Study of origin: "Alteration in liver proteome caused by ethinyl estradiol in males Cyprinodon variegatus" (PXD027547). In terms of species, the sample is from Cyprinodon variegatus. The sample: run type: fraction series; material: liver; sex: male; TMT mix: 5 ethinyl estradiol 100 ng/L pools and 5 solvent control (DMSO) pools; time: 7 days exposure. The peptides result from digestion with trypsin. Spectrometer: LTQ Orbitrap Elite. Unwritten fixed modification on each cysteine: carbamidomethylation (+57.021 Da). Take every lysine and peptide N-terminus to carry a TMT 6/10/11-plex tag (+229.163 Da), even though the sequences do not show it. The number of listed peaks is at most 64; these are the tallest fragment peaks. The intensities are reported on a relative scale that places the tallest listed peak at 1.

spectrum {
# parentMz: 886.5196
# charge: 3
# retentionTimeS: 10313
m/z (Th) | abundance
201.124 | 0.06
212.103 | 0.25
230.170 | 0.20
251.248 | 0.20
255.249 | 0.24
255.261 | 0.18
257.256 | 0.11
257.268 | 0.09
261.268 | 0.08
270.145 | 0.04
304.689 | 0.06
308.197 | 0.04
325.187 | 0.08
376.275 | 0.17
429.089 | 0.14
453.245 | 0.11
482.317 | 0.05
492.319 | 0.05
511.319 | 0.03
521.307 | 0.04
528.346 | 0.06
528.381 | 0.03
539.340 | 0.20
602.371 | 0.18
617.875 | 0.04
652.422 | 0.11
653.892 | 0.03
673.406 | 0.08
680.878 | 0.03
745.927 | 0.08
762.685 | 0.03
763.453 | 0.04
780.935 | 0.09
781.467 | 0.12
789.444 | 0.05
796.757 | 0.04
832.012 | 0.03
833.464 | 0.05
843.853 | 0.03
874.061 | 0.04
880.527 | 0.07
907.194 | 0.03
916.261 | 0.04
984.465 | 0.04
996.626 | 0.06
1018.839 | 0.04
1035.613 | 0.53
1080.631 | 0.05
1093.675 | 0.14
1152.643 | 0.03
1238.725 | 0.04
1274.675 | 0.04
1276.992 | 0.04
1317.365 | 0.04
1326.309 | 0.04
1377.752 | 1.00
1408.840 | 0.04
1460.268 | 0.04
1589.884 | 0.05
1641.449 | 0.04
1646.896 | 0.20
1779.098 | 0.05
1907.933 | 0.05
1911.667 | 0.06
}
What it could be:
#1 AARPPVVDINDLSSLVEIYK | high
Calculated mass: 2656.5205 Da | Error: +6.2 ppm | Bond coverage: 10 of 19 | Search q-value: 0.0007
Fragment assignments:
| m/z | ion |
|---|---|
| 376.275 | y1 |
| 539.340 | y2 |
| 652.422 | y3 |
| 781.467 | y4 |
| 880.527 | y5 |
| 1080.631 | y7 |
| 528.346 | b3 |
| 1035.613 | b8 |
| 1377.752 | b11 |
| 745.927 | b12^2 |
| 789.444 | b13^2 |
| 763.453 | y4-18 |
| 511.319 | b3-17 |
| 304.689 | b4-17^2 |
| 680.878 | b11-17^2 |
| 780.935 | b13-17^2 |
| 1646.896 | b14-18 |
| 201.124 | int LS |
| 230.170 | tag ion |